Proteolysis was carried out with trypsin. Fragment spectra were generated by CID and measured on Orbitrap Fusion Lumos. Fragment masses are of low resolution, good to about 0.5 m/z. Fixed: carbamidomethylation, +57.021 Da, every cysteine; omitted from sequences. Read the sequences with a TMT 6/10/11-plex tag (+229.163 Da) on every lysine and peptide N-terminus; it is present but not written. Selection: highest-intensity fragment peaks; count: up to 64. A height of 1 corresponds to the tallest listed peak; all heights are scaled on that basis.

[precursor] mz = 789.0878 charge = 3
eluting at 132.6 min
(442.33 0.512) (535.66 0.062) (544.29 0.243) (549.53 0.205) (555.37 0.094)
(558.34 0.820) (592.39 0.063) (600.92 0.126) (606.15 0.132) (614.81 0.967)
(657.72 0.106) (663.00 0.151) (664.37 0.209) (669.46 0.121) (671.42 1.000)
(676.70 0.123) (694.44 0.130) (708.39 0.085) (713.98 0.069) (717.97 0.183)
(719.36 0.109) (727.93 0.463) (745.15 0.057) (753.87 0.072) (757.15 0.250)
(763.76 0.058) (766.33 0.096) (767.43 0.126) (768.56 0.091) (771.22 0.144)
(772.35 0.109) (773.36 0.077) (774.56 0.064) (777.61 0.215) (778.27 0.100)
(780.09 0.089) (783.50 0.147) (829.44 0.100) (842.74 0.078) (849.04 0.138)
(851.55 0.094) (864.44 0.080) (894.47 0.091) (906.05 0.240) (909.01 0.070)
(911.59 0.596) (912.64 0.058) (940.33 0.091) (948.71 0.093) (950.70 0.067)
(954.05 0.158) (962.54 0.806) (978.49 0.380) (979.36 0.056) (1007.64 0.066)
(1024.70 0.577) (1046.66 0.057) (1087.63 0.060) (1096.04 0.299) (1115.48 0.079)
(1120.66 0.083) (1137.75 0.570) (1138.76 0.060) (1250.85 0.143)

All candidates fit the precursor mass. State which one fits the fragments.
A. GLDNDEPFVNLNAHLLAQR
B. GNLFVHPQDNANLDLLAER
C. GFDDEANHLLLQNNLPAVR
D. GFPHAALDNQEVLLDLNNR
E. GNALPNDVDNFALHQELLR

GFDDEANHLLLQNNLPAVR (C).

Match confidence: 0.99
Labelled peaks:
- 442.33: y4
- 555.37: y5
- 669.46: y6
- 783.50: y7
- 911.59: y8
- 1024.70: y9
- 1137.75: y10
- 1250.85: y11
- 694.44: y12^2
- 851.55: y15^2
- 909.01: y16^2
- 664.37: b4
- 864.44: b6
- 978.49: b7
- 1115.48: b8
- 558.34: b8^2
- 614.81: b9^2
- 671.42: b10^2
- 727.93: b11^2
- 849.04: b13^2
- 906.05: b14^2
- 962.54: b15^2
- 1046.66: b17^2
- 1096.04: b18^2
- 1007.64: y9-NH3
- 1120.66: y10-NH3
- 912.64: y8 isotope
- 979.36: b7 isotope
- 1138.76: y10 isotope